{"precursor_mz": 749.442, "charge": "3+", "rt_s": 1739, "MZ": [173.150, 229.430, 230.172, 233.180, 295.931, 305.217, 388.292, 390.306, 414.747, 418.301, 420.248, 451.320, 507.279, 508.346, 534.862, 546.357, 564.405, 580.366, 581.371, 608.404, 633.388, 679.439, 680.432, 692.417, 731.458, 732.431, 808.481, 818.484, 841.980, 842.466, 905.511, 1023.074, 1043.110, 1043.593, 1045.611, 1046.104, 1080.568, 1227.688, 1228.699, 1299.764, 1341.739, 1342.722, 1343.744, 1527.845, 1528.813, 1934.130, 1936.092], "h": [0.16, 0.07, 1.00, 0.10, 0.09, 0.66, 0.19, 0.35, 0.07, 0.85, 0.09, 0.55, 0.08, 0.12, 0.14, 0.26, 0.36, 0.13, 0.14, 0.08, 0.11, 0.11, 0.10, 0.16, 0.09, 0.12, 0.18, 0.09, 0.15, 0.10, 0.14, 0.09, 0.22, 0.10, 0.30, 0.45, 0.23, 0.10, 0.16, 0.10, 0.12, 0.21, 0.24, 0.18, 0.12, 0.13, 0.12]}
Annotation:
- 451.32: y1+
- 564.41: y2+
- 679.44: y3+
- 808.48: y4+
- 418.30: b1+
- 546.36: b2+
- 633.39: b3+
- 905.51: b6+
- 841.98: b10++
- 842.47: y10-NH3++
- 390.31: a1+
- 305.22: whole tag
Proposed sequence: [TMTpro]-LQSTGNK[TMTpro]TEDLK[TMTpro] (90%)
Elemental formula: C79[13C]21H171N19[15N]6O31; Calculated mass: 2245.3099 Da; Explained intensity: 39%; Cleavages seen: 8 of 11; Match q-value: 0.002; Protein: Zinc finger RNA-binding protein (Zfr, O88532); Neutral mass: 2245.304 Da; Residues whose order the peaks leave open: T4-N6, K7-T8

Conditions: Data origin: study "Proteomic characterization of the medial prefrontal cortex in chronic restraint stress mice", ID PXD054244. The sample material stems from Mus musculus. Conditions of this sample: material: medial prefrontal cortex. Protease: trypsin. Mass spectrometer used: Orbitrap Fusion Lumos.